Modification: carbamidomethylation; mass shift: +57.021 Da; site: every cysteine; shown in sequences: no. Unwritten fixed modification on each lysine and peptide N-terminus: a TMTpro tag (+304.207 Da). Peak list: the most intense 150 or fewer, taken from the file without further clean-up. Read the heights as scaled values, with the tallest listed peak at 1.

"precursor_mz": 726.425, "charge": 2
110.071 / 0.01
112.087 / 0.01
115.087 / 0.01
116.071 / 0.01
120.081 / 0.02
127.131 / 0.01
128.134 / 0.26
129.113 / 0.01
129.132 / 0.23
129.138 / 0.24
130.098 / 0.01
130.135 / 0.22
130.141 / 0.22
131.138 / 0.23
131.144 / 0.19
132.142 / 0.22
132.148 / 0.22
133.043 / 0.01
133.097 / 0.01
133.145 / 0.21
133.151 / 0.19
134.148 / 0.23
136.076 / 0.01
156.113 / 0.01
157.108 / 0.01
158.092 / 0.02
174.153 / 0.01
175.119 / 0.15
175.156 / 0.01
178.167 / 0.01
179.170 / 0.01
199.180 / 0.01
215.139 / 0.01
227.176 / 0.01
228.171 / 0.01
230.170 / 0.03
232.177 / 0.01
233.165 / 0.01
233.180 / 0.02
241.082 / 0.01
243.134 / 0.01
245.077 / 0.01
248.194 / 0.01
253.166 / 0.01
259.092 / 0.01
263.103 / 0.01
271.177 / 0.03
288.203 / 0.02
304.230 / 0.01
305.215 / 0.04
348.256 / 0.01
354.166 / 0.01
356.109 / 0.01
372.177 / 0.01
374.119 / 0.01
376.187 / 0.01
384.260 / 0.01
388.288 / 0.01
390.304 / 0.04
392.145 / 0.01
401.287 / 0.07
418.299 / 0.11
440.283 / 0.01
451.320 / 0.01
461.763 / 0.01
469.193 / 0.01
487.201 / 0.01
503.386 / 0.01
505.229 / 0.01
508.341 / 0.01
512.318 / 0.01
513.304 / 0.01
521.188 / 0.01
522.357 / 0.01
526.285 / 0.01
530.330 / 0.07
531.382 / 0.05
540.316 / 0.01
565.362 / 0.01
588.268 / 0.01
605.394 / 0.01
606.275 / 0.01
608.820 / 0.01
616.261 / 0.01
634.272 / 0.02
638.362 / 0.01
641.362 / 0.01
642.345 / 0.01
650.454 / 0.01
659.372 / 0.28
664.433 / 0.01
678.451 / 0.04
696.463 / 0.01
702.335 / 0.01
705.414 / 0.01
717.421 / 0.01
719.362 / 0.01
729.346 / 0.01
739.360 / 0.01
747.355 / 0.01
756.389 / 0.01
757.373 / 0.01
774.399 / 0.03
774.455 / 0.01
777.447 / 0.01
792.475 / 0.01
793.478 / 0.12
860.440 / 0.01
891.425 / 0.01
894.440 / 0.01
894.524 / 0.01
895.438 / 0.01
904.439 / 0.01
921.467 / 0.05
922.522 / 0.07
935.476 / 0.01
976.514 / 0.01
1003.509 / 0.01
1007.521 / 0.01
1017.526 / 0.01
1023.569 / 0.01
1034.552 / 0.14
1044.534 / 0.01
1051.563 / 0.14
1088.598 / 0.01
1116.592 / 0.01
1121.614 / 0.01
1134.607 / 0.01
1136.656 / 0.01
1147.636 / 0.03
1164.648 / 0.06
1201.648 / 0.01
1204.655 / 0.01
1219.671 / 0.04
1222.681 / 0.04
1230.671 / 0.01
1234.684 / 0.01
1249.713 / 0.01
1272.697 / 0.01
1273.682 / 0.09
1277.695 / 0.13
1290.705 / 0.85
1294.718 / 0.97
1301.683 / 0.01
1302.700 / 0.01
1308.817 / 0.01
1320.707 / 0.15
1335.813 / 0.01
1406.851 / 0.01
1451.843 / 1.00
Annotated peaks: y1 at 175.119, y2 at 288.203, y3 at 401.287, y4 at 530.330, y5 at 659.372, y6 at 774.399, y7 at 921.467, y8 at 1034.552, b1 at 418.299, b2 at 531.382, b3 at 678.451, b4 at 793.478, b5 at 922.522, b6 at 1051.563, b7 at 1164.648, y1-H2O at 157.108, y1-NH3 at 158.092, y2-NH3 at 271.177, y3-NH3 at 384.260, y4-H2O at 512.318, y4-NH3 at 513.304, y5-H2O at 641.362, y5-NH3 at 642.345, y6-H2O at 756.389, y6-NH3 at 757.373, y7-NH3 at 904.439, y8-NH3 at 1017.526, a1 at 390.304, a2 at 503.386, a3 at 650.454, a5 at 894.524, a6 at 1023.569, a7 at 1136.656, parent-H2O²⁺ at 717.421, parent at 1451.843, int EEL-H2O at 354.166, int DEE-H2O at 356.109, int EEL at 372.177, int DEE at 374.119, int LFD at 376.187, int FDE at 392.145, int DEEL at 487.201, int LFDE at 505.229, int FDEE at 521.188, imm(R-NH3) at 112.087, imm(F) at 120.081, imm(R) at 129.113, cleaved tag at 305.215, reporter at 127.131, reporter at 128.134, reporter at 129.132, reporter at 129.138, reporter at 130.135, reporter at 130.141, reporter at 131.138, reporter at 131.144, reporter at 132.142, reporter at 132.148, reporter at 133.145, reporter at 133.151, reporter at 134.148
Ranking:
1. ILFDEELLR	near certain, 99%
Mods: only the fixed ones
Formula: C61[13C]7H111N13[15N]2O19
Explained intensity: 66%

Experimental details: The sample material stems from Rattus norvegicus. Cleaved with trypsin. Note that the instrument was Q Exactive HF.